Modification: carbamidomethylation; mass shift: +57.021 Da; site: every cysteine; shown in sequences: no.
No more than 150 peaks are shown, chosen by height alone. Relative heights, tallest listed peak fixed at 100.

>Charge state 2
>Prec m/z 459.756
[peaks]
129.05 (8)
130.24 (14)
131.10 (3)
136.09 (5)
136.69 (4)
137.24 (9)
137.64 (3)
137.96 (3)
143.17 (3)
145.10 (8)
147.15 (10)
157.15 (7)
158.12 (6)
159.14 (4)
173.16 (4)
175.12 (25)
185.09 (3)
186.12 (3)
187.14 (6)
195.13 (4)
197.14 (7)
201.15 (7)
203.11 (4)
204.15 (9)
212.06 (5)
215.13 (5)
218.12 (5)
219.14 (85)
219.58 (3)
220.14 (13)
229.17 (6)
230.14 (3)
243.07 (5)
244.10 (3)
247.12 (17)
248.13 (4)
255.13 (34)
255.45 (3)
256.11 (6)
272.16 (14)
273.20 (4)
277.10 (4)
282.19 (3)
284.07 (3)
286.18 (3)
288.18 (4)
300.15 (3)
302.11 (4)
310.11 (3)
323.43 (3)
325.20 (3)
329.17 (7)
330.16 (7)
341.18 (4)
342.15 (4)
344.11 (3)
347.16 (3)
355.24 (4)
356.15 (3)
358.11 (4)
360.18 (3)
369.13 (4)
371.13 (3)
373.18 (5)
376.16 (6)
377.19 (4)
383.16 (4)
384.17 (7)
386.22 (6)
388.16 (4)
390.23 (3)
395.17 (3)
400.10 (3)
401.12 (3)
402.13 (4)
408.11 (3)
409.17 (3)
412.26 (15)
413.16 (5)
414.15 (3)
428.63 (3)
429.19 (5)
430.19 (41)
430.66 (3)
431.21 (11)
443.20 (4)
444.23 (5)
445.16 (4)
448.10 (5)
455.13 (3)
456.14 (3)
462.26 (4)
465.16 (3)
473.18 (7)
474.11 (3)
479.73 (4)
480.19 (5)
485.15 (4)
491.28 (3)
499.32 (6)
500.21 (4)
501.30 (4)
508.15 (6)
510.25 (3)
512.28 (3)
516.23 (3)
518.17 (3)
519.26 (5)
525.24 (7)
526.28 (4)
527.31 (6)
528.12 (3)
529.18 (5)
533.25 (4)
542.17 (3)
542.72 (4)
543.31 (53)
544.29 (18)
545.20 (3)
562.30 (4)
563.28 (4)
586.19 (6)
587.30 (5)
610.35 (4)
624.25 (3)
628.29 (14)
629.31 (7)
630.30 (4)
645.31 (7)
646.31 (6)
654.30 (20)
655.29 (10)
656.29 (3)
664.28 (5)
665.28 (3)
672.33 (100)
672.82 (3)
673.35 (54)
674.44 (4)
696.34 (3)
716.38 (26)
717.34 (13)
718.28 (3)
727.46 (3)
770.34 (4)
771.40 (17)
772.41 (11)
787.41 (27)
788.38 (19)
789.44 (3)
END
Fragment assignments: 175.12 (y1), 219.14 (a2), 247.12 (b2), 255.13 (y2-NH3), 272.16 (y2), 358.11 (b3-H2O), 373.18 (y3), 376.16 (b3), 412.26 (y4-H2O), 430.19 (y4), 543.31 (y5), 544.29 (y5 iso1), 654.30 (y6-H2O), 672.33 (y6), 716.38 (a7), 771.40 (y7)
Peptide: FVELGTPR [very high]
PTMs: none | Elemental formula: C42H67N11O12 | Theoretical neutral mass: 917.4971 Da | Matched intensity: 40% | Bonds covered: 7 of 7 | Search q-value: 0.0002 | Source protein: Phycobiliprotein ApcE (Tery_2210, Q112Y5) | Protein positions: 707-714 | Protein's organism: Trichodesmium erythraeum | Neutral mass: 917.497 Da | Stretches of unproven order: none

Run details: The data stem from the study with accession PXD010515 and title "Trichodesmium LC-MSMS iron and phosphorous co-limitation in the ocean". Source organism: Trichodesmium erythraeum IMS101. Conditions of this sample: strain: IMS101. Cleavage enzyme: trypsin. The mass spectrometer was Orbitrap Fusion. Fragment tolerance: 0.5 m/z.